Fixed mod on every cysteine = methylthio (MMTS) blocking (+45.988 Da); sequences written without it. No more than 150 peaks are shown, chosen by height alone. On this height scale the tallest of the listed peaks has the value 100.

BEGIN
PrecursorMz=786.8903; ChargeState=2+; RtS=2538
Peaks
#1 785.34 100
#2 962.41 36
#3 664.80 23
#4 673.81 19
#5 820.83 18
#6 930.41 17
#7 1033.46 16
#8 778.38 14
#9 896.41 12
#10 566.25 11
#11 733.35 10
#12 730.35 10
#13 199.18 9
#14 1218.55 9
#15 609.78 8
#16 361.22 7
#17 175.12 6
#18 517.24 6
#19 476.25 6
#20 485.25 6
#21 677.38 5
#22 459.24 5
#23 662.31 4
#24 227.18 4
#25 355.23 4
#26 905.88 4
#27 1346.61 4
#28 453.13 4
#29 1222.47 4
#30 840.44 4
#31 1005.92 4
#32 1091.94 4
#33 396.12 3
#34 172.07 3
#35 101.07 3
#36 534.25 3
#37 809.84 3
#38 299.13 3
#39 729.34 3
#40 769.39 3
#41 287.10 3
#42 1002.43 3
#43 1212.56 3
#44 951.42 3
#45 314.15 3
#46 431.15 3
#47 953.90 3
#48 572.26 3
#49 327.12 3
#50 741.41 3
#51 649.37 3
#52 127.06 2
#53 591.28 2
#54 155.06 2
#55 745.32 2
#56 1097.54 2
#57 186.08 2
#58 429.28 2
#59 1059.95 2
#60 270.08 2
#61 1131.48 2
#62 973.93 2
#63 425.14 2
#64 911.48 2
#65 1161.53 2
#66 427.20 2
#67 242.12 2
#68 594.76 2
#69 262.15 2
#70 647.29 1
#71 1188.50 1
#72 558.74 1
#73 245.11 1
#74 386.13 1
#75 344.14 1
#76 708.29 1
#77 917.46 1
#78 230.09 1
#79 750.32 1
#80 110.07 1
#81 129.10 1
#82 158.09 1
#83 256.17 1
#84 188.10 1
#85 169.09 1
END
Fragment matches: 175.12 [y1] | 262.15 [y2] | 361.22 [y3] | 476.25 [y4] | 591.28 [y5] | 662.31 [y6] | 733.35 [y7] | 896.41 [y8] | 517.24 [y9^2] | 1161.53 [y10] | 1218.55 [y11] | 609.78 [y11^2] | 1346.61 [y12] | 673.81 [y12^2] | 730.35 [y13^2] | 227.18 [b2] | 355.23 [b3] | 677.38 [b6] | 840.44 [b7] | 911.48 [b8] | 1097.54 [b10] | 1212.56 [b11] | 158.09 [y1-NH3] | 572.26 [y10-H2O^2] | 664.80 [y12-H2O^2] | 199.18 [a2] | 778.38 [precursor-NH3^2] | 314.15 [QGQ internal] | 110.07 [H immonium]
Top candidate: LIQGQHYAADDVSR
How sure: 99%
Monoisotopic mass: 1571.7692 Da
Mass error: -2.0 ppm
Source protein: Spectrin alpha chain (HPBE_LOCUS10566, A0A183FRS8)
Location: 547-560
Neutral mass: 1571.766 Da
Order not fixed by the main ion series: none

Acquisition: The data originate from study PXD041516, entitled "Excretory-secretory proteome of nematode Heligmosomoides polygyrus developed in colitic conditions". The sample originates from Heligmosomoides polygyrus bakeri. The sample: material: excretory-secretory products; time: L4 stage (6 days post infection). Proteins were subjected to digestion with trypsin. MS/MS acquired on LTQ Orbitrap Elite.